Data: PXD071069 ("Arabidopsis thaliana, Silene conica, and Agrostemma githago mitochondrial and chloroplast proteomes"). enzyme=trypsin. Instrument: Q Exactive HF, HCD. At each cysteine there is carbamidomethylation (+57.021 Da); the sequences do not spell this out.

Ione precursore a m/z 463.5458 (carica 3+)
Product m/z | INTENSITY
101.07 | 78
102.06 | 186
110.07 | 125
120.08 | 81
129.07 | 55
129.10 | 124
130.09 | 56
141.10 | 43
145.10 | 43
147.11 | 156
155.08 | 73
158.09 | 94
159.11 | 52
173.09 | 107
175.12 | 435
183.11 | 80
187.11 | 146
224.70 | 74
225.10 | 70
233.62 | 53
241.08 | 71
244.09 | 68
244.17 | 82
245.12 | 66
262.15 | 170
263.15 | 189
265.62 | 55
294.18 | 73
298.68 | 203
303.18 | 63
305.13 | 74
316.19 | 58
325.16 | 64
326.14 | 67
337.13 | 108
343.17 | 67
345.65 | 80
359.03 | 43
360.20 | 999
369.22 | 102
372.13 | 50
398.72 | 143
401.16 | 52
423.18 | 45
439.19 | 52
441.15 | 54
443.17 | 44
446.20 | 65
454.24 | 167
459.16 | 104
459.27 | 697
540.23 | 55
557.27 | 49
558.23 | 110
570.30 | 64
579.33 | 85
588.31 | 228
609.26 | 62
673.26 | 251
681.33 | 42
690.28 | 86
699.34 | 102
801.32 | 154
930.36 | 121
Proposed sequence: M(ox)SHSVDQEVGQR (confidence 99%)
PTMs: oxidation on M1; Mass error: +0.4 ppm; Intensity explained: 60%; Bond coverage: 9 of 11; Observed mass: 1387.616 Da; Order not fixed by the main ion series: M1-H3
Ion assignments: 101.07 [imm Q], 102.06 [imm E], 110.07 [imm H], 158.09 [y1-NH3], 159.11 [internal SV-CO], 175.12 [y1], 187.11 [internal SV], 225.10 [internal SH], 244.09 [internal DQ], 303.18 [y2], 337.13 [b6^2], 343.17 [y3-NH3], 360.20 [y3], 372.13 [b3], 401.16 [b7^2], 439.19 [internal HSVD], 441.15 [b4-H2O], 459.16 [b4], 459.27 [y4], 540.23 [b5-H2O], 558.23 [b5], 570.30 [y5-H2O], 588.31 [y5], 609.26 [b6-CH4SO], 673.26 [b6], 699.34 [y6-NH3], 801.32 [b7], 930.36 [b8]